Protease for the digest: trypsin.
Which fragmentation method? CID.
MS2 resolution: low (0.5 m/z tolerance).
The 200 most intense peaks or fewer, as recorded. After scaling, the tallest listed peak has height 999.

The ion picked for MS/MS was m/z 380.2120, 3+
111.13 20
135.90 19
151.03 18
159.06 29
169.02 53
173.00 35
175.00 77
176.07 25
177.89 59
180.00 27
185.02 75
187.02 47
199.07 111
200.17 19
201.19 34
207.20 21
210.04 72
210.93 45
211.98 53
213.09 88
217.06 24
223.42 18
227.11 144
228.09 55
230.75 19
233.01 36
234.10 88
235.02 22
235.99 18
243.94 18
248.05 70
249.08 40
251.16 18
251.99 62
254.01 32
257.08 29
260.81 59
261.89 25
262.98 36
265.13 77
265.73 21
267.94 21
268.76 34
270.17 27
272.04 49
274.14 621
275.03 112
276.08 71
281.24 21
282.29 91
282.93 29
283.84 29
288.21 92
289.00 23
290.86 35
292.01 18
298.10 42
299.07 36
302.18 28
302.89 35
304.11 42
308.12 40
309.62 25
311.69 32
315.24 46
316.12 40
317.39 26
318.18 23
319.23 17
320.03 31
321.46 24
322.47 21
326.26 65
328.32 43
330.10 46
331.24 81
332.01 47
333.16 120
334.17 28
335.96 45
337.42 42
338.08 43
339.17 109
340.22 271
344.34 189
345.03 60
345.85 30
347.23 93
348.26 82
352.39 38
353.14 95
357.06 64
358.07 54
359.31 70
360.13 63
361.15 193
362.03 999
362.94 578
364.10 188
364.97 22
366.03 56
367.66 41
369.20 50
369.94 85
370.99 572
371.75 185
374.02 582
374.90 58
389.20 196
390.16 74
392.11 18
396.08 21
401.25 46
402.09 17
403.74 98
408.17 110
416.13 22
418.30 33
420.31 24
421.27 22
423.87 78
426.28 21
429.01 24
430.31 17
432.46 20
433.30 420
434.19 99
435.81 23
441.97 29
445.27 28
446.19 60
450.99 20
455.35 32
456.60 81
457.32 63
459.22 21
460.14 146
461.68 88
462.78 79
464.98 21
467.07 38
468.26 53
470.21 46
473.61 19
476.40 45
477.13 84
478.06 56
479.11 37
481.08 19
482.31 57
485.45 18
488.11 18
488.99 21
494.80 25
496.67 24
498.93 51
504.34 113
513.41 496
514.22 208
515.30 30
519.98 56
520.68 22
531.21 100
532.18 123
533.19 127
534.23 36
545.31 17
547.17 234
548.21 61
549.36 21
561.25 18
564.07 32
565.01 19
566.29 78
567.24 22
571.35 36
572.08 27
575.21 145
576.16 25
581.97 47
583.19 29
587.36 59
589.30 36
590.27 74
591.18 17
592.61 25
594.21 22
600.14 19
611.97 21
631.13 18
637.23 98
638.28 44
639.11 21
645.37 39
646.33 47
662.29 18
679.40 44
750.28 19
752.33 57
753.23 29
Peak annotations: 274.14 (y2) | 389.20 (y3) | 460.14 (y4) | 575.21 (y5) | 288.21 (y5^2+) | 456.60 (y8^2+) | 513.41 (y9^2+) | 227.11 (b2) | 340.22 (b6^2+) | 433.30 (b8^2+) | 331.24 (b6-H2O^2+) | 199.07 (a2) | 374.02 (prec-H2O^3+) | 390.16 (y3 iso1) | 576.16 (y5 iso1)
Rank 1: ILHISDADVR
Match confidence: 0.99
Precursor error: -0.0 ppm | Intensity explained: 24% | Backbone bonds with an ion: 6 of 9 | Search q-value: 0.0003 | Measured neutral mass: 1137.614 Da | Order not fixed by the main ion series: H3-S5, V9-R10